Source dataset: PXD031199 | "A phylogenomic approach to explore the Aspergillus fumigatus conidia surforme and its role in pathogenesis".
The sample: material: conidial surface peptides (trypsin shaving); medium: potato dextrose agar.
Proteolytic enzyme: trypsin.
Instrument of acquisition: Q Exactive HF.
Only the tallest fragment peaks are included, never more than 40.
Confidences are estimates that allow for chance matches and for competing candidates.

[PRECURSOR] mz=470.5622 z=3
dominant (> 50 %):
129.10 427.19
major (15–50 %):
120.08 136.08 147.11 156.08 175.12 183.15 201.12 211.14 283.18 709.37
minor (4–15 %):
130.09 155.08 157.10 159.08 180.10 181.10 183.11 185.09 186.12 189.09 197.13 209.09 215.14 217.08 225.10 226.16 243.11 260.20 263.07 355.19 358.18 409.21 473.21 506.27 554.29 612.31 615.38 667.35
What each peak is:
* 156.08 = y(1)
* 243.11 = y(2)
* 427.19 = y(4)
* 612.31 = y(6)
* 709.37 = y(7)
* 355.19 = y(7)²⁺
* 225.10 = y(2)-H2O
* 201.12 = a(2)
* 283.18 = internal PGK
* 358.18 = internal PLM(ox)
* 473.21 = internal DPLM(ox)
* 554.29 = internal PGKPSS
Best hit: IDPLM(ox)DPGKPSSH, moderate, 80% / anything else, very low, 20%